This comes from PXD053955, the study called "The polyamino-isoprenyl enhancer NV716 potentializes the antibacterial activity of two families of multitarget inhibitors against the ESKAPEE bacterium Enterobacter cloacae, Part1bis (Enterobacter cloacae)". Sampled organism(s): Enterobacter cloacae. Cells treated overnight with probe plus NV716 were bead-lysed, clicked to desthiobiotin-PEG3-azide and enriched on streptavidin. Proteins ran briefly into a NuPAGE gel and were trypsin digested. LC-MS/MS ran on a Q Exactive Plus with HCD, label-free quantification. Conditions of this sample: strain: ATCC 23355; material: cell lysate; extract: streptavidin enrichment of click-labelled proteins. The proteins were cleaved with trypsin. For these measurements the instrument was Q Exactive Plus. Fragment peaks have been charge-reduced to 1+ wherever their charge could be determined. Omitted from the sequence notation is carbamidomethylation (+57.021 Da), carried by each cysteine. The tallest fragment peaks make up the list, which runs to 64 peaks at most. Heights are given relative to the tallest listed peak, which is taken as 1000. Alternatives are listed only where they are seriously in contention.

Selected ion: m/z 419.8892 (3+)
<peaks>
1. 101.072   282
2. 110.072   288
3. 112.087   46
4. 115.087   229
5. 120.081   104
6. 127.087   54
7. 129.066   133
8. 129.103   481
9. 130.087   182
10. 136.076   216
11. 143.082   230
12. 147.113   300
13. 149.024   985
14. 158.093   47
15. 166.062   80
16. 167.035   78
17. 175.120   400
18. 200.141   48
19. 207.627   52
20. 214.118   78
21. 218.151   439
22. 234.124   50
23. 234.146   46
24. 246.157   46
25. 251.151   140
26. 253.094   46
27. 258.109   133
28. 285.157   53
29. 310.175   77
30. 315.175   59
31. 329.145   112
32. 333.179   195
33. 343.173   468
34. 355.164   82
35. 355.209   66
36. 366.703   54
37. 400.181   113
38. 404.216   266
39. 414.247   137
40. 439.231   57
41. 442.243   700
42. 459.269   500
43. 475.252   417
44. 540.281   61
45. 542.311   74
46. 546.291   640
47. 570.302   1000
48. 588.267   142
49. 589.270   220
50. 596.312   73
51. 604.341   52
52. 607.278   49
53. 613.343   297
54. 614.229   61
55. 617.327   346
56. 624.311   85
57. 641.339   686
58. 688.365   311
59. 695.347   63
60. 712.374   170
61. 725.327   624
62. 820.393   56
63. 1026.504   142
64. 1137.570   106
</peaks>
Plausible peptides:
* RGEVQAAAAADAK: 0.99
Modified residues: none
Calculated monoisotopic mass: 1256.6473 Da
Intensity explained: 61%
Bond coverage: 10 of 12
Protein match: L-lactate dehydrogenase (lldD, A0AAW6NQL8)
Location: 87-99
Matched peaks: 147.113 y1, 218.151 y2, 333.179 y3, 404.216 y4, 475.252 y5, 546.291 y6, 617.327 y7, 688.365 y8, 343.173 b3, 442.243 b4, 570.302 b5, 641.339 b6, 712.374 b7, 129.103 y1-H2O, 130.087 y1-NH3, 200.141 y2-H2O, 624.311 b6-NH3, 695.347 b7-NH3, 315.175 a3, 414.247 a4, 613.343 a6, 115.087 int AA-CO, 143.082 int AA, 214.118 int AAA, 258.109 int AAD, 285.157 int AAAA, 329.145 int AAAD, 101.072 immonium Q, 112.087 immonium R-NH3